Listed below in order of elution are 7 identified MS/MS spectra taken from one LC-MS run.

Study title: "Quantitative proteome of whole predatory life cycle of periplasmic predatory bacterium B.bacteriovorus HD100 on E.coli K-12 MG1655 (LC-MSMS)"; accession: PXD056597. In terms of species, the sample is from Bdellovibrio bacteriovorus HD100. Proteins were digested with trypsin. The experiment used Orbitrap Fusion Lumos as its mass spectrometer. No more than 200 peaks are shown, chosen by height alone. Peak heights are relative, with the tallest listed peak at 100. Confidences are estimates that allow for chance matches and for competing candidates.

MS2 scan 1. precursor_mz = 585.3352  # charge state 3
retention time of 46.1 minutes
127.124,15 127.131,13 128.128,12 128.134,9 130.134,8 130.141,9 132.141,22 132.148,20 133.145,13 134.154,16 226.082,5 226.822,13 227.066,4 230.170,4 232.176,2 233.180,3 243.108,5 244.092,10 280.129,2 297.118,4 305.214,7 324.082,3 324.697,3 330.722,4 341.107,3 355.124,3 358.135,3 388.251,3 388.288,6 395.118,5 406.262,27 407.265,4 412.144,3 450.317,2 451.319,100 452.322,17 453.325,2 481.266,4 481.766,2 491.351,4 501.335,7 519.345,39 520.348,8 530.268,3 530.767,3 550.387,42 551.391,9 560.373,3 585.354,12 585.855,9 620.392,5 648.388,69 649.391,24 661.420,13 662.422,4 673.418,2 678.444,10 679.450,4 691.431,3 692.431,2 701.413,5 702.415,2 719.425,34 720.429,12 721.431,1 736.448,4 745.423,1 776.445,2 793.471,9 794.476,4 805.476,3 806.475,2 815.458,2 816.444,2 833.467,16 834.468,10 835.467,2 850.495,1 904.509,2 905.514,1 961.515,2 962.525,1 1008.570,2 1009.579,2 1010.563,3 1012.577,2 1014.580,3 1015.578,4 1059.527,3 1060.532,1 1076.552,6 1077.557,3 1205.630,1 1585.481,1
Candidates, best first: {"(tmtpro)-TIEANQDQVK(tmtpro)": "very strong"}
Intensity explained: 83%
Order not shown by the fragments: none
Explained peaks:
* 127.124 = reporter ion
* 127.131 = reporter ion
* 128.128 = reporter ion
* 128.134 = reporter ion
* 130.134 = reporter ion
* 130.141 = reporter ion
* 132.141 = reporter ion
* 132.148 = reporter ion
* 133.145 = reporter ion
* 134.154 = reporter ion
* 243.108 = internal NQ
* 244.092 = internal QD
* 305.214 = tag ion
* 358.135 = internal NQD
* 406.262 = b1+
* 407.265 = b1+ M+1
* 451.319 = y1+
* 452.322 = y1+ M+1
* 453.325 = y1+ M+2
* 491.351 = a2+
* 501.335 = b2-H2O+
* 519.345 = b2+
* 520.348 = b2+ M+1
* 550.387 = y2+
* 551.391 = y2+ M+1
* 620.392 = a3+
* 648.388 = b3+
* 649.391 = b3+ M+1
* 661.420 = y3-NH3+
* 662.422 = y3-NH3+ M+1
* 678.444 = y3+
* 679.450 = y3+ M+1
* 691.431 = a4+
* 692.431 = a4+ M+1
* 701.413 = b4-H2O+
* 702.415 = b4-H2O+ M+1
* 719.425 = b4+
* 720.429 = b4+ M+1
* 721.431 = b4+ M+2
* 776.445 = y4-NH3+
* 793.471 = y4+
* 794.476 = y4+ M+1
* 805.476 = a5+
* 806.475 = a5+ M+1
* 815.458 = b5-H2O+
* 816.444 = b5-NH3+
* 833.467 = b5+
* 834.468 = b5+ M+1
* 835.467 = b5+ M+2
* 904.509 = y5-NH3+
* 905.514 = y5-NH3+ M+1
* 1059.527 = b7-NH3+
* 1060.532 = b7-NH3+ M+1
* 1076.552 = b7+
* 1077.557 = b7+ M+1

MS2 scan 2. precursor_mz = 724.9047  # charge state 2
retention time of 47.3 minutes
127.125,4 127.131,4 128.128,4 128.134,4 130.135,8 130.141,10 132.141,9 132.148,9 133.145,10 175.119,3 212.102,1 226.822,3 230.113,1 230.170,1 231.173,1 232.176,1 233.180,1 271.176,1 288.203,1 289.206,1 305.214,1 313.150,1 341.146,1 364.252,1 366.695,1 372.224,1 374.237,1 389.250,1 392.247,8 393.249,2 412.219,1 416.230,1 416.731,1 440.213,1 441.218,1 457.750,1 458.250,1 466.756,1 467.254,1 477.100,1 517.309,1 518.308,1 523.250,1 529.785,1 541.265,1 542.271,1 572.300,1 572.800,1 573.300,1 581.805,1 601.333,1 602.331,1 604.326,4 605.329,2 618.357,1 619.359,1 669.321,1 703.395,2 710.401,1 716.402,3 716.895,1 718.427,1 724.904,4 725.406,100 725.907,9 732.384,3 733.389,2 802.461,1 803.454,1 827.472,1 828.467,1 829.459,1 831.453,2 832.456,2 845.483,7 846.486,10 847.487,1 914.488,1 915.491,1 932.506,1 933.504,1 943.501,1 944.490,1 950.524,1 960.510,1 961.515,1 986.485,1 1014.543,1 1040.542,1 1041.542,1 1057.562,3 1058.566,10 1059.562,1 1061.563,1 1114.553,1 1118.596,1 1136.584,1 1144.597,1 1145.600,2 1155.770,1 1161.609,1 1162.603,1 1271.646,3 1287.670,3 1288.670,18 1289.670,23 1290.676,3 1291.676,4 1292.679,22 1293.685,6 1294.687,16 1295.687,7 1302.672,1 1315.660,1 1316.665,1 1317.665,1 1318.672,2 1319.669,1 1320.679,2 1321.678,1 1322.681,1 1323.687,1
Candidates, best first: {"(tmtpro)-SPDQVTQTLR": "very strong"}
Intensity explained: 30%
Order not shown by the fragments: none
Explained peaks:
* 127.125 = reporter ion
* 127.131 = reporter ion
* 128.128 = reporter ion
* 128.134 = reporter ion
* 130.135 = reporter ion
* 130.141 = reporter ion
* 132.141 = reporter ion
* 132.148 = reporter ion
* 133.145 = reporter ion
* 175.119 = y1+
* 271.176 = y2-NH3+
* 288.203 = y2+
* 289.206 = y2+ M+1
* 305.214 = tag ion
* 341.146 = internal PDQ
* 364.252 = a1+
* 372.224 = y3-NH3+
* 389.250 = y3+
* 392.247 = b1+
* 393.249 = b1+ M+1
* 440.213 = internal PDQV
* 441.218 = internal PDQV M+1
* 517.309 = y4+
* 518.308 = y4+ M+1
* 541.265 = internal PDQVT
* 542.271 = internal PDQVT M+1
* 601.333 = y5-NH3+
* 602.331 = y5-NH3+ M+1
* 604.326 = b3+
* 605.329 = b3+ M+1
* 618.357 = y5+
* 669.321 = internal PDQVTQ
* 724.904 = precursor++
* 732.384 = b4+
* 733.389 = b4+ M+1
* 803.454 = a5+
* 827.472 = y7-H2O+
* 831.453 = b5+
* 832.456 = b5+ M+1
* 845.483 = y7+
* 914.488 = b6-H2O+
* 932.506 = b6+
* 933.504 = b6+ M+1
* 960.510 = y8+
* 1040.542 = y9-NH3+
* 1041.542 = y9-NH3+ M+1
* 1057.562 = y9+
* 1161.609 = b8+
* 1162.603 = b8+ M+1

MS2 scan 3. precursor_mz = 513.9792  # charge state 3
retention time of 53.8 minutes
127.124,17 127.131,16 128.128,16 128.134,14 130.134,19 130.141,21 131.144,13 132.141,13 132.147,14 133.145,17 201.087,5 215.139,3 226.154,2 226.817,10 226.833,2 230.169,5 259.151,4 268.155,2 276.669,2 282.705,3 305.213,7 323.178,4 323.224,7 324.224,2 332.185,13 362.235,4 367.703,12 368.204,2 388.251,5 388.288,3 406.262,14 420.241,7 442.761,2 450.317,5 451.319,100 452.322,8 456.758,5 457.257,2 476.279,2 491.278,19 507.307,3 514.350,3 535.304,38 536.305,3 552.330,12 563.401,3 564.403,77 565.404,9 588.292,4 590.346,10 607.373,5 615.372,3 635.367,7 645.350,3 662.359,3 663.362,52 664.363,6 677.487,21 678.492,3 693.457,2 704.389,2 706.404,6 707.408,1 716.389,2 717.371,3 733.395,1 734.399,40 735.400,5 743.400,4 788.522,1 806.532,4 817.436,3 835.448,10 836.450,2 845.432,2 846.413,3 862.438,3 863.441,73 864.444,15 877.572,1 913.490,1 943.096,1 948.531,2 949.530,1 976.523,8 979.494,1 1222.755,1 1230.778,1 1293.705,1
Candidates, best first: {"(tmtpro)-TEQAEIIK(tmtpro)": "very strong"}
Intensity explained: 79%
Order not shown by the fragments: none
Explained peaks:
* 127.124 = reporter ion
* 127.131 = reporter ion
* 128.128 = reporter ion
* 128.134 = reporter ion
* 130.134 = reporter ion
* 130.141 = reporter ion
* 131.144 = reporter ion
* 132.141 = reporter ion
* 132.147 = reporter ion
* 133.145 = reporter ion
* 201.087 = internal AE
* 282.705 = y2++
* 305.213 = tag ion
* 406.262 = b1+
* 451.319 = y1+
* 452.322 = y1+ M+1
* 507.307 = a2+
* 535.304 = b2+
* 536.305 = b2+ M+1
* 564.403 = y2+
* 565.404 = y2+ M+1
* 635.367 = a3+
* 645.350 = b3-H2O+
* 663.362 = b3+
* 664.363 = b3+ M+1
* 677.487 = y3+
* 678.492 = y3+ M+1
* 706.404 = a4+
* 707.408 = a4+ M+1
* 716.389 = b4-H2O+
* 717.371 = b4-NH3+
* 734.399 = b4+
* 735.400 = b4+ M+1
* 788.522 = y4-H2O+
* 806.532 = y4+
* 835.448 = a5+
* 836.450 = a5+ M+1
* 845.432 = b5-H2O+
* 846.413 = b5-NH3+
* 863.441 = b5+
* 864.444 = b5+ M+1
* 877.572 = y5+
* 948.531 = a6+
* 949.530 = a6+ M+1
* 976.523 = b6+

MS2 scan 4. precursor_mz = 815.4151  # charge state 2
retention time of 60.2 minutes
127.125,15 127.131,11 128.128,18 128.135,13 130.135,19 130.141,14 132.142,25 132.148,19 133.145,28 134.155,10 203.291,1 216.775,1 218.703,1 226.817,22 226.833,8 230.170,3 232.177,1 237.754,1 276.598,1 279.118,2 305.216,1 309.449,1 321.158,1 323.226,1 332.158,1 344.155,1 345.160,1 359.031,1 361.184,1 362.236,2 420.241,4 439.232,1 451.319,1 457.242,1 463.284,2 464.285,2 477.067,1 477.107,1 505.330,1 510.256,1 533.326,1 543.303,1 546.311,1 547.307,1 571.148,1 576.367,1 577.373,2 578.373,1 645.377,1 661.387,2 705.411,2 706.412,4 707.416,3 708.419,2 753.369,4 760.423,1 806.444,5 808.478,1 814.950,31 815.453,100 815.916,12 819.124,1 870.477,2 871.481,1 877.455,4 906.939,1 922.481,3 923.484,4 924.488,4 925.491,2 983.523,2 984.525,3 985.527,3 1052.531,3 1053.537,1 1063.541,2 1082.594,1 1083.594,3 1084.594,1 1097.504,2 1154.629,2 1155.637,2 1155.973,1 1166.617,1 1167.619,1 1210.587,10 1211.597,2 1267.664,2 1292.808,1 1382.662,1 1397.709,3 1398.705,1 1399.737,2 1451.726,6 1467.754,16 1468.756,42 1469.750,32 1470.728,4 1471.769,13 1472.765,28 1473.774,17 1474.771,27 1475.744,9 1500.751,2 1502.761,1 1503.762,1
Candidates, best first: {"(tmtpro)-DLGASEWQTYR": "strong"}
Intensity explained: 30%
Order not shown by the fragments: G3-A4, S5-E6, T9-R11
Explained peaks:
* 127.125 = reporter ion
* 127.131 = reporter ion
* 128.128 = reporter ion
* 128.135 = reporter ion
* 130.135 = reporter ion
* 130.141 = reporter ion
* 132.142 = reporter ion
* 132.148 = reporter ion
* 133.145 = reporter ion
* 134.155 = reporter ion
* 305.216 = tag ion
* 321.158 = y2-NH3+
* 420.241 = b1+
* 439.232 = y3+
* 505.330 = a2+
* 533.326 = b2+
* 661.387 = b4+
* 753.369 = y5+
* 877.455 = b6+
* 1063.541 = b7+
* 1097.504 = y9+
* 1210.587 = y10+
* 1211.597 = y10+ M+1

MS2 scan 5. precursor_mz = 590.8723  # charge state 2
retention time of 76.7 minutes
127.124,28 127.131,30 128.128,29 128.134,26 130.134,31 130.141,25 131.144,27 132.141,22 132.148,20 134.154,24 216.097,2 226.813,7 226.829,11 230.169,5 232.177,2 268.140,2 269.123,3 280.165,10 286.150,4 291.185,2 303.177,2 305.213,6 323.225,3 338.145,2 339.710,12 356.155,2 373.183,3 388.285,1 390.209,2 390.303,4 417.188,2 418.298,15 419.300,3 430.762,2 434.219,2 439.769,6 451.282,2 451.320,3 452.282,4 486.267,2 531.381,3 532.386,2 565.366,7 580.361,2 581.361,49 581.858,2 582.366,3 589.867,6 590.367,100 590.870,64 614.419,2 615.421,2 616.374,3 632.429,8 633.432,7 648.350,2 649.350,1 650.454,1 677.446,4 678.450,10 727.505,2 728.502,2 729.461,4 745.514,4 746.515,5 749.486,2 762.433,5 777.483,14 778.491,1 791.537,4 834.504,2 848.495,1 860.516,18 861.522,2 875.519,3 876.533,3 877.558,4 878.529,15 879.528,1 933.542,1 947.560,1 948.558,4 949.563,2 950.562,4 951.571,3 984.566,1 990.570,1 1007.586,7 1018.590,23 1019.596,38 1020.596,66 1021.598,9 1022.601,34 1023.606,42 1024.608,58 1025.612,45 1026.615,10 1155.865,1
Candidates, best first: {"(tmtpro)-FILLSQR": "strong"}
Intensity explained: 34%
Order not shown by the fragments: Q6-R7
Explained peaks:
* 127.124 = reporter ion
* 127.131 = reporter ion
* 128.128 = reporter ion
* 128.134 = reporter ion
* 130.134 = reporter ion
* 130.141 = reporter ion
* 131.144 = reporter ion
* 132.141 = reporter ion
* 132.148 = reporter ion
* 134.154 = reporter ion
* 286.150 = y2-NH3+
* 303.177 = y2+
* 305.213 = tag ion
* 373.183 = y3-NH3+
* 390.209 = y3+
* 452.282 = b1+
* 486.267 = y4-NH3+
* 565.366 = b2+
* 590.870 = precursor++
* 616.374 = y5+
* 650.454 = a3+
* 678.450 = b3+
* 729.461 = y6+
* 791.537 = b4+

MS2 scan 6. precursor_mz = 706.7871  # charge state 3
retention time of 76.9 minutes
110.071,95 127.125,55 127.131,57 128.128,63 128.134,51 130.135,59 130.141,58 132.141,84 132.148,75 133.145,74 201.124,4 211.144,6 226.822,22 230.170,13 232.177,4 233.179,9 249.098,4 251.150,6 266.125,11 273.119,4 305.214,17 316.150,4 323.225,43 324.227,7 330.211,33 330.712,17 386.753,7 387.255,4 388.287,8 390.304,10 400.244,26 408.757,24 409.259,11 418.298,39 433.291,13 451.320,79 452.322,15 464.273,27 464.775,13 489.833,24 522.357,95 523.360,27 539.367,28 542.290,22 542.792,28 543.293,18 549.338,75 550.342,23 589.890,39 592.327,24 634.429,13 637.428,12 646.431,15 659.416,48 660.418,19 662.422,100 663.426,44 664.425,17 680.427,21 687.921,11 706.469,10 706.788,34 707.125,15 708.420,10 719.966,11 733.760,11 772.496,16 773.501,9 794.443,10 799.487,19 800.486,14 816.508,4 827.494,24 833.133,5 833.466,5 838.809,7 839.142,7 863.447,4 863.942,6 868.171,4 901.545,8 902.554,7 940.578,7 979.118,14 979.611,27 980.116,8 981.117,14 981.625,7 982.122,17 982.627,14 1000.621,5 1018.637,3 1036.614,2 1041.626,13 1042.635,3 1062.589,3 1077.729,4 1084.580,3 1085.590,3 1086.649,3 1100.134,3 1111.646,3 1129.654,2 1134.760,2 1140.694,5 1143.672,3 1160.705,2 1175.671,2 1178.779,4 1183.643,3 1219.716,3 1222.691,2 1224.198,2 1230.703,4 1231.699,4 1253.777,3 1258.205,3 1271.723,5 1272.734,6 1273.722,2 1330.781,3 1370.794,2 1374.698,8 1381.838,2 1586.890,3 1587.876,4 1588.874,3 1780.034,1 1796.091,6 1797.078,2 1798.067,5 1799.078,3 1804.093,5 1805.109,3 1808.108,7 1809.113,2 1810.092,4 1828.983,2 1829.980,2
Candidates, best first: {"(tmtpro)-K(tmtpro)QLVTIFTQK(tmtpro)": "very strong"}
Intensity explained: 41%
Order not shown by the fragments: T8-Q9
Explained peaks:
* 127.125 = reporter ion
* 127.131 = reporter ion
* 128.128 = reporter ion
* 128.134 = reporter ion
* 130.135 = reporter ion
* 130.141 = reporter ion
* 132.141 = reporter ion
* 132.148 = reporter ion
* 133.145 = reporter ion
* 305.214 = tag ion
* 433.291 = b2++
* 451.320 = y1+
* 452.322 = y1+ M+1
* 489.833 = b3++
* 539.367 = b4++
* 589.890 = b5++
* 637.428 = b6-H2O++
* 646.431 = b6++
* 680.427 = y3+
* 706.788 = precursor+++
* 707.125 = precursor+++ M+1
* 719.966 = b7++
* 827.494 = y4+
* 940.578 = y5+
* 1041.626 = y6+
* 1042.635 = y6+ M+1
* 1077.729 = b4+
* 1140.694 = y7+
* 1178.779 = b5+
* 1253.777 = y8+
* 1381.838 = y9+

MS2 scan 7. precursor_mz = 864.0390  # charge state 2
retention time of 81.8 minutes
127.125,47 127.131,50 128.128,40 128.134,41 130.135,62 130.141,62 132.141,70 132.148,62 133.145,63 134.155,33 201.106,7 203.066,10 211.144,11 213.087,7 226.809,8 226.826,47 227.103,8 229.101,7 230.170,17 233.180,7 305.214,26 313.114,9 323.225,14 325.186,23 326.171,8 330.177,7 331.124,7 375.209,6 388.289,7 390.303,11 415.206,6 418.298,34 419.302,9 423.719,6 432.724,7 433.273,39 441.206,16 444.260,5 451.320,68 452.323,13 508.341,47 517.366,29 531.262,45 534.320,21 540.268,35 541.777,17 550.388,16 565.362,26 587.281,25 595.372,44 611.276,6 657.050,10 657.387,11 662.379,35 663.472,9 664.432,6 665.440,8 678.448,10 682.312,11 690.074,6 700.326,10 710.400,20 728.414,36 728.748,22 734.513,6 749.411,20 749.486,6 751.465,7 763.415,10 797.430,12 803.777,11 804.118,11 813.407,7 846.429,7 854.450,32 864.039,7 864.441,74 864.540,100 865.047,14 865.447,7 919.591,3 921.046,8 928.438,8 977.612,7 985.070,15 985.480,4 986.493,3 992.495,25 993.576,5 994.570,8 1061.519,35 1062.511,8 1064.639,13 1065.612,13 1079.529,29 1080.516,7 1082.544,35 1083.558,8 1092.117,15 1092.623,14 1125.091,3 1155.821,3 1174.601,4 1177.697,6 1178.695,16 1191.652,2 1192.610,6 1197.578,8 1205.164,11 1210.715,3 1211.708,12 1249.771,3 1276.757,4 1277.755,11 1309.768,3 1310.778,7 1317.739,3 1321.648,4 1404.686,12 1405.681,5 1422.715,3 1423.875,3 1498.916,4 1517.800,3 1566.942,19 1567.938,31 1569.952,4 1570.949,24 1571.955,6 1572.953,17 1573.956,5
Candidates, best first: {"(tmtpro)-LVFSGANALVK(tmtpro)": "strong"}
Intensity explained: 34%
Order not shown by the fragments: A6-N7
Explained peaks:
* 127.125 = reporter ion
* 127.131 = reporter ion
* 128.128 = reporter ion
* 128.134 = reporter ion
* 130.135 = reporter ion
* 130.141 = reporter ion
* 132.141 = reporter ion
* 132.148 = reporter ion
* 133.145 = reporter ion
* 134.155 = reporter ion
* 305.214 = tag ion
* 390.303 = a1+
* 418.298 = b1+
* 419.302 = b1+ M+1
* 451.320 = y1+
* 452.323 = y1+ M+1
* 517.366 = b2+
* 550.388 = y2+
* 663.472 = y3+
* 664.432 = b3+
* 734.513 = y4+
* 751.465 = b4+
* 864.039 = precursor++
* 919.591 = y6+
* 993.576 = b7+
* 1177.697 = b9+
* 1210.715 = y9+
* 1276.757 = b10+
* 1309.768 = y10+
Probably mixed in: (tmtpro)-QTQSDQSIETLPTGGQSTAIDSTPLNFDPMGSDSGK(tmtpro)/5 at m/z 864.63, with y2+ 508.341, b2+ 534.320, y3+ 595.372, b3+ 662.379, y4+ 710.400, b4+ 749.411, y5+ 797.430, y6+ 854.450, b5+ 864.441, b6+ 992.495, b7+ 1079.529, y8+ 1082.544, b8+ 1192.610, y9+ 1197.578, b9+ 1321.648